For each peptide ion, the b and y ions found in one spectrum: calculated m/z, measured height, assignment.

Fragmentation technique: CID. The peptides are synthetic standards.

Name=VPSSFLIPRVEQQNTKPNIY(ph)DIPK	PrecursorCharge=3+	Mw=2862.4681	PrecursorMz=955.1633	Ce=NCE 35
Ion m/z,abundance,Ion
284.160,10,b3
357.250,190,y3
358.157,40,y5++
371.193,60,b4
471.720,10,y7++
472.277,60,y4
499.295,20,b9++
518.261,50,b5
520.247,20,y8++
548.829,20,b10++
584.294,70,y9++
613.351,70,b11++
631.345,190,b6
634.818,60,y10++
677.380,20,b12++
691.839,70,y11++
715.306,80,y5
741.409,50,b13++
744.429,300,b7
755.869,20,y12++
798.431,90,b14++
819.898,60,y13++
828.390,60,y6
841.482,70,b8
848.954,100,b15++
884.419,80,y14++
913.002,470,b16++
933.953,80,y15++
942.433,70,y7
961.528,10,b17++
997.583,50,b9
1012.004,460,y16++
1018.550,40,b18++
1039.486,920,y8
1060.530,260,y17++
1075.092,50,b19++
1096.651,60,b10
1117.073,280,y18++
1167.581,80,y9
1173.615,330,y19++
1196.607,120,b20++
1225.694,130,b11
1247.149,110,y20++
1254.120,240,b21++
1268.629,50,y10
1290.665,150,y21++
1310.662,1000,b22++
1334.181,360,y22++
1353.753,40,b12
1382.672,70,y11
1481.811,80,b13
1510.730,10,y12
1595.854,50,b14
1638.789,10,y13
1696.902,40,b15
1824.997,90,b16

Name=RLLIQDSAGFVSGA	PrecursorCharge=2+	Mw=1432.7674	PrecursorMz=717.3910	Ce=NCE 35
Ion m/z,abundance,Ion
234.108,130,y3
270.192,20,b2
333.177,180,y4
383.277,100,b3
449.261,10,b8++
477.772,50,b9++
480.245,80,y5
496.361,210,b4
537.267,240,y6
551.306,410,b10++
600.840,1000,b11++
608.304,130,y7
624.419,240,b5
644.356,980,b12++
672.867,510,b13++
695.336,330,y8
739.446,130,b6
810.363,120,y9
826.478,140,b7
897.515,390,b8
938.421,180,y10
954.537,220,b9
1051.505,90,y11
1101.605,860,b10
1164.589,40,y12
1200.674,860,b11
1287.706,10,b12

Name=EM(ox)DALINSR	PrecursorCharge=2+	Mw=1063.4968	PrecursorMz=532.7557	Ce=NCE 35
Ion m/z,abundance,Ion
175.119,20,y1
262.151,120,y2
277.085,20,b2
376.194,920,y3
463.149,30,b4
468.234,20,y8++
489.278,1000,y4
576.233,30,b5
602.362,390,y5
673.399,80,y6
689.317,40,b6
788.426,140,y7

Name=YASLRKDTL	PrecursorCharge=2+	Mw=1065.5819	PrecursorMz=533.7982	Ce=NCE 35
Ion m/z,abundance,Ion
233.150,190,y2
235.108,340,b2
322.140,80,b3
360.214,100,b6++
373.232,30,y6++
416.748,1000,y7++
417.727,560,b7++
435.224,10,b4
452.267,660,y8++
468.251,510,b8++
476.271,110,y4
591.325,130,b5
632.373,160,y5
719.420,280,b6
745.457,160,y6
832.489,910,y7
834.447,450,b7
903.526,140,y8
935.495,20,b8

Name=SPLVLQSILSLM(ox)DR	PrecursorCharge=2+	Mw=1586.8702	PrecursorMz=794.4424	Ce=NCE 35
Ion m/z,abundance,Ion
290.146,21,y2
298.176,147,b3
397.245,211,b4
437.181,158,y3
475.752,32,y8++
510.329,253,b5
539.782,32,y9++
550.265,200,y4
596.324,42,y10++
637.297,821,y5
638.387,411,b6
645.858,95,y11++
702.400,147,y12++
725.419,295,b7
750.381,1000,y6
838.503,326,b8
863.466,558,y7
950.498,821,y8
951.587,653,b9
1038.619,84,b10
1078.556,495,y9
1151.703,53,b11
1191.640,642,y10
1290.709,116,y11
1298.739,53,b12
1403.793,21,y12
1413.766,42,b13

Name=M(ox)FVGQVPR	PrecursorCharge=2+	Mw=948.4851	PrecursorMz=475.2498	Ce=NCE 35
Ion m/z,abundance,Ion
175.119,40,y1
272.172,320,y2
295.111,290,b2
328.198,20,y6++
371.240,160,y3
394.180,630,b3
401.732,10,y7++
451.201,50,b4
499.299,70,y4
556.320,1000,y5
579.260,90,b5
655.389,600,y6
678.328,160,b6
775.381,20,b7
802.457,50,y7